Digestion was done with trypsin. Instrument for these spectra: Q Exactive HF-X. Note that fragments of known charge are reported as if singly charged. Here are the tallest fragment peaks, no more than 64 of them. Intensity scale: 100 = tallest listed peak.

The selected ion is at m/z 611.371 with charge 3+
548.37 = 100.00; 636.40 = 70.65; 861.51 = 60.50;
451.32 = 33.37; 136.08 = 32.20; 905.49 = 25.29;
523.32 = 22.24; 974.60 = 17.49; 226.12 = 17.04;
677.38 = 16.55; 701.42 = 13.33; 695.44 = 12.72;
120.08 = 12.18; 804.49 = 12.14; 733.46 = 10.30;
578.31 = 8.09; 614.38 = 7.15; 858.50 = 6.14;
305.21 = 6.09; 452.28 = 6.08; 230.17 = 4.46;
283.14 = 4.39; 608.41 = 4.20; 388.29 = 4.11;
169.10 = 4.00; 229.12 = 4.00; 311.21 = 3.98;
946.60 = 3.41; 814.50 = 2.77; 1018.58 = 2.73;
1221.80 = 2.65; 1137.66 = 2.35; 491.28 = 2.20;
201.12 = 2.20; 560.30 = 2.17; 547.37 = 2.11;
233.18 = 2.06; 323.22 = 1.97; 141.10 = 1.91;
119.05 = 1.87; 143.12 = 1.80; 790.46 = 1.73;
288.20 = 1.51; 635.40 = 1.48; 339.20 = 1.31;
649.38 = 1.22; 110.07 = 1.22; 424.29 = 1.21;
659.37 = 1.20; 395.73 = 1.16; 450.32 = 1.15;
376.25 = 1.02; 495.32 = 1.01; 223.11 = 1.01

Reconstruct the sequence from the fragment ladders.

Precursor record: m/z 611.371 | charge 3+ | neutral mass 1831.091 Da.

We read the y series from the C-terminus, starting from water plus a proton (19.018):
y1 451.32: +432.30 = K(+304.21)
y2 548.37: +97.05 = P
y3 695.44: +147.07 = F
y4 858.50: +163.06 = Y
Interval from the last y ion to the full peptide (MH+): 973.60 = residues not identified by this step

Beginning at a proton (1.007), read the b ions from the N-terminus:
b1 452.28: +451.27 = F with the terminal +304.21
b2 523.32: +71.04 = A
b3 636.40: +113.08 = L/I
b4 733.46: +97.06 = P
b5 804.49: +71.03 = A
b6 861.51: +57.02 = G
b7 974.60: +113.09 = L/I
b8 1137.66: +163.06 = Y
Final b -> MH+ less water: 676.43 = residues not identified by this step

We match the spectrum to [TMTpro]-FALPAGIYFPK[TMTpro], calculated mass 1831.089 Da. These steps cannot tell L from I.

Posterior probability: 99%
Assigned peaks:
m/z 120.08: Imm-F
m/z 136.08: Imm-Y
m/z 141.10: int. PA-CO
m/z 169.10: int. PA
m/z 226.12: int. PAG
m/z 305.21: intact tag
m/z 339.20: int. LPAG
m/z 424.29: a_1
m/z 451.32: y_1
m/z 452.28: b_1
m/z 495.32: a_2
m/z 523.32: b_2
m/z 548.37: y_2
m/z 608.41: a_3
m/z 636.40: b_3
m/z 695.44: y_3
m/z 733.46: b_4
m/z 804.49: b_5
m/z 858.50: y_4
m/z 861.51: b_6
m/z 946.60: a_7
m/z 974.60: b_7
m/z 1137.66: b_8